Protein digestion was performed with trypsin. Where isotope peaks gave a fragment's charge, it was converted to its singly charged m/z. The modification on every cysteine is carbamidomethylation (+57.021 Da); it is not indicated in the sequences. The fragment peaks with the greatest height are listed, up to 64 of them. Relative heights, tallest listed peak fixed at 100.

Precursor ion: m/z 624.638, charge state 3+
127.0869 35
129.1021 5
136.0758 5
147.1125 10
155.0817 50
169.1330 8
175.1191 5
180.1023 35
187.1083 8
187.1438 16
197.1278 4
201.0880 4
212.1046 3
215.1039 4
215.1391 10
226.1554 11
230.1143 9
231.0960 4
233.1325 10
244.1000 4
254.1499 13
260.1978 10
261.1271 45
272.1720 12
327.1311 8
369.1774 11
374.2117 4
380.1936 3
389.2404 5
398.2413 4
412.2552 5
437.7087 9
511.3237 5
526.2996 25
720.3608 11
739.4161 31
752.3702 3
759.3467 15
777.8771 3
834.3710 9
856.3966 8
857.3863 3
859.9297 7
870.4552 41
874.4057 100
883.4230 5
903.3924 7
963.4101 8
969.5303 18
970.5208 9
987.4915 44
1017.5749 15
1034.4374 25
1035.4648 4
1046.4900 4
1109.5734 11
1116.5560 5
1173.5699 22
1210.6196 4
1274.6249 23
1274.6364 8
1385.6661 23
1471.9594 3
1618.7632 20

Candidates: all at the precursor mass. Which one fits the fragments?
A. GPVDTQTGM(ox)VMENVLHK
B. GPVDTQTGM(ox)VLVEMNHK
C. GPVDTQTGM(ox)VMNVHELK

C. The counts of b and y ions that match are 13 for A, 12 for B and 16 for C.

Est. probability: 0.99
Marked peaks: a2 127.0869 | y1-H2O 129.1021 | y1 147.1125 | b2 155.0817 | int PV-CO 169.1330 | int VD-CO 187.1083 | int PV 197.1278 | int TQ-H2O 212.1046 | int VD 215.1039 | a3 226.1554 | int TQ 230.1143 | b3 254.1499 | y2 260.1978 | b4 369.1774 | int HEL 380.1936 | y3 389.2404 | y4 526.2996 | y6 739.4161 | y13^2+ 752.3702 | y7 870.4552 | b9 903.3924 | y8 969.5303 | y10-CH4SO 1109.5734 | y9 1116.5560 | y10 1173.5699 | y11-CH4SO 1210.6196 | y11 1274.6249 | y12-NH3 1385.6661 | y14 1618.7632